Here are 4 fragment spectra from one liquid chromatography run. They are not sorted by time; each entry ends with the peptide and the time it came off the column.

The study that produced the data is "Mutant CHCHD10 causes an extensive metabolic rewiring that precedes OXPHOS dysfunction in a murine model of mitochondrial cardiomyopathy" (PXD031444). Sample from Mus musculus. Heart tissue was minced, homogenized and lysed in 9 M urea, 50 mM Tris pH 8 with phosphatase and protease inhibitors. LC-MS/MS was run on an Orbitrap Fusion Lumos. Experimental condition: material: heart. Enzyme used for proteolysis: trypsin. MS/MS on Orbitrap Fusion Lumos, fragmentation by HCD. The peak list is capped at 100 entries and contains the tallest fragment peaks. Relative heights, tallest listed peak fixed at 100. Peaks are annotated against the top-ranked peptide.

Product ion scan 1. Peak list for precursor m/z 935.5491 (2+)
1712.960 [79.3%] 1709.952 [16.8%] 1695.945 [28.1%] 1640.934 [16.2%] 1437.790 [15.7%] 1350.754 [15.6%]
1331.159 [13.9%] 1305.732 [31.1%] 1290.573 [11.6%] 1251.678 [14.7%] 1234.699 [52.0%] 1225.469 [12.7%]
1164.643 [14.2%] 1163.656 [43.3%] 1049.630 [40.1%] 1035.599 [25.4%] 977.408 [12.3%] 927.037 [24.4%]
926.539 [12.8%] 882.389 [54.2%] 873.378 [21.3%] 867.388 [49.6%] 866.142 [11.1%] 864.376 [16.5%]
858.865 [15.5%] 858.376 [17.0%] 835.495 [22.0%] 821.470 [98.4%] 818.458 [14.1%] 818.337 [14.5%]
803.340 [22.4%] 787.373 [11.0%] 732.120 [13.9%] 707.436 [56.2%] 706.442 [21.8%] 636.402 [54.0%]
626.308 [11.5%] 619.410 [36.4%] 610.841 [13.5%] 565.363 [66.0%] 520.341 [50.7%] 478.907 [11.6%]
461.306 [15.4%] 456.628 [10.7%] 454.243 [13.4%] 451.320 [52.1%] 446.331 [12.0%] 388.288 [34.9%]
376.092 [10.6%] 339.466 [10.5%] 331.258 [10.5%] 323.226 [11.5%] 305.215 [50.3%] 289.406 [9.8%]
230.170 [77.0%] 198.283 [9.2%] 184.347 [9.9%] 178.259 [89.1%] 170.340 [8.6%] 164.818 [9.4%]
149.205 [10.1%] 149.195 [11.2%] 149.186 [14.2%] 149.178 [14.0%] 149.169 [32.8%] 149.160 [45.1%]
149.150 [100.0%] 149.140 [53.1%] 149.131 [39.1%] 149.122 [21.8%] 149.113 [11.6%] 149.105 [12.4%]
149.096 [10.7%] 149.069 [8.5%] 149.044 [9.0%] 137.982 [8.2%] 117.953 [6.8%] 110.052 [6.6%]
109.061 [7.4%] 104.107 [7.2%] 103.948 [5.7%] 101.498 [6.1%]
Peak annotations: {"451.320": "y1 +K(tmtpro)", "565.363": "y2 +N", "636.402": "y3 +A", "707.436": "y4 +A", "835.495": "y5 +Q", "1049.630": "y7 +LT", "1251.678": "y9 +SD", "1350.754": "y10 +V", "520.341": "b2 +SK(tmtpro)", "619.410": "b3 +V", "706.442": "b4 +S", "821.470": "b5 +D", "1035.599": "b7 +LT", "1163.656": "b8 +Q", "1234.699": "b9 +A", "1305.732": "b10 +A", "926.539": "parent-H2O++", "927.037": "parent-NH3++", "305.215": "cleaved tag"}
Interpretation: SK(tmtpro)VSDLTQAANK(tmtpro)
Conf.: 0.98
Next best: -
RT (min): 38.5

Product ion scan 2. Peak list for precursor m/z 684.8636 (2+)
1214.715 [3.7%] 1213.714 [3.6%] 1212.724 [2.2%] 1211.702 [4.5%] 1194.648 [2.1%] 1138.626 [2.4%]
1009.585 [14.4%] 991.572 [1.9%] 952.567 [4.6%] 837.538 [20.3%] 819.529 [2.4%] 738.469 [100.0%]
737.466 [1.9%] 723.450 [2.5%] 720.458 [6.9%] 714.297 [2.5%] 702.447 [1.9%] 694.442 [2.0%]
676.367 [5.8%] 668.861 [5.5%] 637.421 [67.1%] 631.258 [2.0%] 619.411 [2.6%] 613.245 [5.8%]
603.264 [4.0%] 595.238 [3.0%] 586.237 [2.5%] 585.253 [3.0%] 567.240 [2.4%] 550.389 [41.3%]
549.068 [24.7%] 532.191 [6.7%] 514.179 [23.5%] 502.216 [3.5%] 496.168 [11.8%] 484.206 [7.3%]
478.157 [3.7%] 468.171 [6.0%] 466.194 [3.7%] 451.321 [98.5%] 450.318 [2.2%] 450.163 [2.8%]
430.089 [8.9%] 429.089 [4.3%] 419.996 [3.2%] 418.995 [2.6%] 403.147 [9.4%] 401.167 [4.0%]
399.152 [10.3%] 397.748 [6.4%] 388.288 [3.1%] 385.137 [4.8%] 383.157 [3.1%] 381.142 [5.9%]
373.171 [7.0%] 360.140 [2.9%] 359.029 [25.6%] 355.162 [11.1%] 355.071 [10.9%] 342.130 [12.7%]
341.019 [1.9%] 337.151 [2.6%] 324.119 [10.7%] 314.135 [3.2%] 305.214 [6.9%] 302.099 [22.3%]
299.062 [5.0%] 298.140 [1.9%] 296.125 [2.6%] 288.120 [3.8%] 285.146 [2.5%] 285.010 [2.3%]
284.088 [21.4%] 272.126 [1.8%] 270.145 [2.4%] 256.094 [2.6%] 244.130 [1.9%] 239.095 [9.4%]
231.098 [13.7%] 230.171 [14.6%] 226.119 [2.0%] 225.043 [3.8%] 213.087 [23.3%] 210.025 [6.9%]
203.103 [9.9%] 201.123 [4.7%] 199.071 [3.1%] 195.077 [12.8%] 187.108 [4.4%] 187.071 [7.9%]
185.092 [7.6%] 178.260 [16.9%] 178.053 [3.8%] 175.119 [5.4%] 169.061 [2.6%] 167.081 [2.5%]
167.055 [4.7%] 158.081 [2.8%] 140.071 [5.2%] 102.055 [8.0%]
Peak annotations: {"451.321": "y1 +K(tmtpro)", "550.389": "y2 +V", "637.421": "y3 +S", "738.469": "y4 +T", "837.538": "y5 +V", "952.567": "y6 +D", "1009.585": "y7 +G", "1138.626": "y8 +E", "231.098": "b2 +ET", "360.140": "b3 +E", "532.191": "b5 +GD", "631.258": "b6 +V", "619.411": "y3-H2O", "720.458": "y4-H2O", "819.529": "y5-H2O", "991.572": "y7-H2O", "213.087": "b2-H2O", "342.130": "b3-H2O", "399.152": "b4-H2O", "514.179": "b5-H2O", "613.245": "b6-H2O", "714.297": "b7-H2O", "102.055": "a1", "203.103": "a2", "603.264": "a6", "169.061": "EG-H2O internal", "187.071": "EG internal", "187.108": "SV internal", "201.123": "VT internal", "272.126": "GDV internal", "284.088": "EGD-H2O internal", "288.120": "TEG internal", "302.099": "EGD internal", "373.171": "GDVT internal", "401.167": "EGDV internal", "403.147": "TEGD internal", "305.214": "cleaved tag"}
Interpretation: ETEGDVTSVK(tmtpro)
Conf.: 0.99
Next best: -
RT (min): 20.4

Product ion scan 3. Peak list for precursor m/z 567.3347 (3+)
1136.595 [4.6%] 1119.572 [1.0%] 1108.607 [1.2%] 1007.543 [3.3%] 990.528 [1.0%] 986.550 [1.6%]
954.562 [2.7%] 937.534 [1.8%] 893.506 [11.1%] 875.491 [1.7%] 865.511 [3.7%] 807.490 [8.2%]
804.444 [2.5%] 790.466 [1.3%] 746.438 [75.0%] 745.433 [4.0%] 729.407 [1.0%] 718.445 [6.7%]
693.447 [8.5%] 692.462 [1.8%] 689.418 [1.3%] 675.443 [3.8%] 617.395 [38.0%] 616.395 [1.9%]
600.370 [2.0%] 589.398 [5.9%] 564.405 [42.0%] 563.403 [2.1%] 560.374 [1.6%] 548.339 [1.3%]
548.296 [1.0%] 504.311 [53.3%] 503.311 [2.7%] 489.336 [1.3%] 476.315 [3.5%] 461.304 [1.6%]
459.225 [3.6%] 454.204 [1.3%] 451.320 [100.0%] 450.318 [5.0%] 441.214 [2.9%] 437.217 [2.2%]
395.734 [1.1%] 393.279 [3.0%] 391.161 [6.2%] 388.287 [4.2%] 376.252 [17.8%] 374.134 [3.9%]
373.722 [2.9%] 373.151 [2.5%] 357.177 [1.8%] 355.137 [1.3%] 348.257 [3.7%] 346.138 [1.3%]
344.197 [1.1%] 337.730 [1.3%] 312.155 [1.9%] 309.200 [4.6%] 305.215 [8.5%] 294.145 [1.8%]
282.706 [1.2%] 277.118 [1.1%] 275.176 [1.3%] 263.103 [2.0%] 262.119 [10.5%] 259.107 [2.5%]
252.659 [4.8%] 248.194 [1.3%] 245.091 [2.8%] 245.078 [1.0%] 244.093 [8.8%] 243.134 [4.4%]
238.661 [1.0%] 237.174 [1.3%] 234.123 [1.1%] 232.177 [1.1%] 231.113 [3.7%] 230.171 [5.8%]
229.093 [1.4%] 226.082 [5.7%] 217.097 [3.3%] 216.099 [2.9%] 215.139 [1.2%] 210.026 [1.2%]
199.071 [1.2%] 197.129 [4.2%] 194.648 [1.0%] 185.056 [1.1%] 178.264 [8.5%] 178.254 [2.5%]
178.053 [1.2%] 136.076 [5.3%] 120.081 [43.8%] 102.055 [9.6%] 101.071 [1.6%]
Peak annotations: {"451.320": "y1 +K(tmtpro)", "564.405": "y2 +I", "282.706": "y2++", "693.447": "y3 +Q(deam)", "807.490": "y4 +N", "954.562": "y5 +F", "376.252": "b1 +(tmtpro)-A", "504.311": "b2 +Q", "617.395": "b3 +L", "746.438": "b4 +E", "893.506": "b5 +F", "1007.543": "b6 +N", "1136.595": "b7 +Q(deam)", "790.466": "y4-NH3", "395.734": "y4-NH3++", "937.534": "y5-NH3", "600.370": "b3-NH3", "729.407": "b4-NH3", "875.491": "b5-H2O", "990.528": "b6-NH3", "1119.572": "b7-NH3", "348.257": "a1", "476.315": "a2", "589.398": "a3", "718.445": "a4", "865.511": "a5", "215.139": "LE-CO internal", "216.099": "NQ(deam)-CO internal", "234.123": "FN-CO internal", "243.134": "LE internal", "244.093": "NQ(deam) internal", "259.107": "EF-H2O internal", "262.119": "FN internal", "277.118": "EF internal", "357.177": "NQ(deam)I internal", "373.151": "EFN-H2O internal", "391.161": "EFN internal", "101.071": "imm Q", "102.055": "imm E", "120.081": "imm F", "305.215": "cleaved tag"}
Interpretation: (tmtpro)-AQLEFNQ(deam)IK(tmtpro)
Conf.: 0.95
Next best: -
RT (min): 62.8

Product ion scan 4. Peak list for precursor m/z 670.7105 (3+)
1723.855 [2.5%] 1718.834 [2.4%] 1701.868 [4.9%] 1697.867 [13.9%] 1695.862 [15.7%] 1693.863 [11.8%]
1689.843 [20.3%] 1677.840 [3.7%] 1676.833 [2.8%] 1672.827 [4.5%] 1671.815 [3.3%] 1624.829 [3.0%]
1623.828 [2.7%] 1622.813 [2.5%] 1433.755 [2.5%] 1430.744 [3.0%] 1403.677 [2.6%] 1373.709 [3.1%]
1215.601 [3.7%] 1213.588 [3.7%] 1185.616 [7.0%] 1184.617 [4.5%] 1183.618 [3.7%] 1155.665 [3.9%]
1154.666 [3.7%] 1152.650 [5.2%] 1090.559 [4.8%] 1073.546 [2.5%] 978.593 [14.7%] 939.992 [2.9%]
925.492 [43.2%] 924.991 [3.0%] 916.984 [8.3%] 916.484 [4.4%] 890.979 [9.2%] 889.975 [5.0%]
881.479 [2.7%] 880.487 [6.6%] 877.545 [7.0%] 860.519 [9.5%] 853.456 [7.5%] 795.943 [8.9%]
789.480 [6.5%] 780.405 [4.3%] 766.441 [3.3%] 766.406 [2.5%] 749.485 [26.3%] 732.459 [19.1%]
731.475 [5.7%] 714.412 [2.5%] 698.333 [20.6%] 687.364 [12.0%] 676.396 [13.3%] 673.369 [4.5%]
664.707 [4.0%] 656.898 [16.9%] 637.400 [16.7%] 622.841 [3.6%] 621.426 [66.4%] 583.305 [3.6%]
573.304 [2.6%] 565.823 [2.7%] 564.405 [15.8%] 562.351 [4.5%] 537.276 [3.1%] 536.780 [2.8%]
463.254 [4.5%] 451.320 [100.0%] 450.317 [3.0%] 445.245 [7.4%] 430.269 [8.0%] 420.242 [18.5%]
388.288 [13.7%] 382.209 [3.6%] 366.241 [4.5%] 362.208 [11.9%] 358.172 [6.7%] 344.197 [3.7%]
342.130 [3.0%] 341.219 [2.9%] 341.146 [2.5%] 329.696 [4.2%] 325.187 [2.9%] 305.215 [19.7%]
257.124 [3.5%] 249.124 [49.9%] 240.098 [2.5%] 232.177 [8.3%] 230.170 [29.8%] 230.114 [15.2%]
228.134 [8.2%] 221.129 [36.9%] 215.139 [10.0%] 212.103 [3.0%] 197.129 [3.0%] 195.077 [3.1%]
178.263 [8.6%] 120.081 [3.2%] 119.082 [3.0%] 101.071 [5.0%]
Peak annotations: {"451.320": "y1 +K(tmtpro)", "637.400": "y2 +W", "766.441": "y3 +E", "880.487": "y4 +N", "656.898": "y5++ +K(tmtpro)", "714.412": "y6++ +D", "795.943": "y7++ +Y", "420.242": "b1 +(tmtpro)-D", "583.305": "b2 +Y", "698.333": "b3 +D", "565.823": "b4++ +K(tmtpro)", "622.841": "b5++ +N", "1373.709": "b6 +E", "687.364": "b6++", "780.405": "b7++ +W", "664.707": "parent-H2O+++", "676.396": "K(tmtpro)NE internal", "305.215": "cleaved tag"}
Interpretation: (tmtpro)-DYDK(tmtpro)NEWK(tmtpro)
Conf.: 0.99
Next best: -
RT (min): 42.9